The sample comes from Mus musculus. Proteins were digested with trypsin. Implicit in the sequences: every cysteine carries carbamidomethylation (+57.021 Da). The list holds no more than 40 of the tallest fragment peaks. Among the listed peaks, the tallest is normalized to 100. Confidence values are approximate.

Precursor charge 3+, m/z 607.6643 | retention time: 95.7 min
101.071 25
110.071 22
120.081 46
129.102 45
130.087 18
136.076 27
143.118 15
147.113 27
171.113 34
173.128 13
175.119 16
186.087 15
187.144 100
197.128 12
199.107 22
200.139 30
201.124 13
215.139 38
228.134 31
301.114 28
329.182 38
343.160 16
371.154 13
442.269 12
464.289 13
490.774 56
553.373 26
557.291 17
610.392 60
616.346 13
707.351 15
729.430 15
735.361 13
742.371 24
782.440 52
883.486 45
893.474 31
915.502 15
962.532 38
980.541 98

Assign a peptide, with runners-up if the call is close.
TLNIN(+0.98)GQVPTGDGPPLVK
Reliability: 0.95

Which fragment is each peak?
- imm. Q, 101.071
- y1-H2O, 129.102
- y1-NH3, 130.087
- y1, 147.113
- internal PT-CO, 171.113
- internal GQ, 186.087
- a2, 187.144
- b2-H2O, 197.128
- internal PT, 199.107
- internal LN-CO, 200.139
- b2, 215.139
- internal LN, 228.134
- internal N(+0.98)GQ, 301.114
- b3, 329.182
- internal NIN(+0.98), 343.160
- internal PTGD, 371.154
- b4, 442.269
- y10++, 490.774
- y5, 553.373
- b5, 557.291
- y6, 610.392
- b7, 742.371
- y8, 782.440
- y9, 883.486
- y10-H2O, 962.532
- y10, 980.541